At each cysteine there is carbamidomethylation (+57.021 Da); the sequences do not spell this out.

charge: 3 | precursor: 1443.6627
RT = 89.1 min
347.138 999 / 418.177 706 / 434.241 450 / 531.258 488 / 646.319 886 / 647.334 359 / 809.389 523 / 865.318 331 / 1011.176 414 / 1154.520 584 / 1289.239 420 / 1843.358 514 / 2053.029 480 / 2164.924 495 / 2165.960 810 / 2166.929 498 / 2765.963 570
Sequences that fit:
#1 SCVALNPVVNIATMHDITDIPEWCYFEGTGEYPDWTK | low
Peak assignments:
434.241,y3
646.319,y5
809.389,y6
2164.924,y17
347.138,b3
418.177,b4
531.258,b5

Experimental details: The digest was prepared with trypsin. Fragmentation was carried out by HCD.